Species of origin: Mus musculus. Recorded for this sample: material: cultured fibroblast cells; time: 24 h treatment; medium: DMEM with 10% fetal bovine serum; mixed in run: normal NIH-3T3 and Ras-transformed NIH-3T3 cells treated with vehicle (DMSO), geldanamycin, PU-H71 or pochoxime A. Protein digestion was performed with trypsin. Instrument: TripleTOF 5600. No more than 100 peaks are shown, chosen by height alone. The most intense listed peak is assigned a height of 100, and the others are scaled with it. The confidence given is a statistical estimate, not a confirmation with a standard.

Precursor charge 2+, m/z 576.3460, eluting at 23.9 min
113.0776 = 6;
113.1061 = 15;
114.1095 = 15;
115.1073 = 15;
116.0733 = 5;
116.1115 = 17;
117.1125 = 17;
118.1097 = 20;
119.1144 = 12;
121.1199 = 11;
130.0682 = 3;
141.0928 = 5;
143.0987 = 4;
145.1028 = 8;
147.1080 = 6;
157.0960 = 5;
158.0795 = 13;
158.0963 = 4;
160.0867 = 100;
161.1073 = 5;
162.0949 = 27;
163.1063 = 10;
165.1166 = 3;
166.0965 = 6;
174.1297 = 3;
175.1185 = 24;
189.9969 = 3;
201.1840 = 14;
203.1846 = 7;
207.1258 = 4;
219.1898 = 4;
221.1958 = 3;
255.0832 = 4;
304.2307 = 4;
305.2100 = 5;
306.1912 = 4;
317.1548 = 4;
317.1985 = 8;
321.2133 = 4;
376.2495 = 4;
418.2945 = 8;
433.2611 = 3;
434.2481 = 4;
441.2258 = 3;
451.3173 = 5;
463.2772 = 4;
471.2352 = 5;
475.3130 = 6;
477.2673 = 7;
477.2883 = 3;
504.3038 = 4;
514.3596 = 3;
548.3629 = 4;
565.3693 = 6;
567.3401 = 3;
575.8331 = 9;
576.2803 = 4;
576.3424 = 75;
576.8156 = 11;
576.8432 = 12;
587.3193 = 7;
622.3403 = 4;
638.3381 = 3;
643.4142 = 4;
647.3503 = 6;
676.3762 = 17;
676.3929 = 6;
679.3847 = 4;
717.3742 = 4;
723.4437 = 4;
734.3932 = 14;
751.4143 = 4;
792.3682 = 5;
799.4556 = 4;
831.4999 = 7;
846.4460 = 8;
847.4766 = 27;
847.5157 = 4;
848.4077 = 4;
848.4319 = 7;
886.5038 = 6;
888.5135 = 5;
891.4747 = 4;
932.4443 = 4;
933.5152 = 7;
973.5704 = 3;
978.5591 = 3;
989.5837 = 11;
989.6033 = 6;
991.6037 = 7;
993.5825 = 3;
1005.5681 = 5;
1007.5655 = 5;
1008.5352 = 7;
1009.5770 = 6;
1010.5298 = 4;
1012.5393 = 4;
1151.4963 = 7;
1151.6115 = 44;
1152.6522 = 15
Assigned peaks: precursor(2+) at 576.3424; y1 at 175.1185; reporter at 118.1097; reporter at 117.1125; reporter at 116.1115; reporter at 113.1061; reporter at 115.1073; reporter at 114.1095; y6 at 734.3932; reporter at 119.1144; precursor(2+) isotope at 576.8432; reporter at 121.1199; b1 at 418.2945; y5 at 587.3193; b2 at 565.3693; whole tag at 305.2100; y6-NH3 at 717.3742; precursor-H2O(2+) at 567.3401
Peptide: (itraq8)-LFPPAFR [speculative, 35%]; (itraq8)-LFVNAQR [speculative, 25%]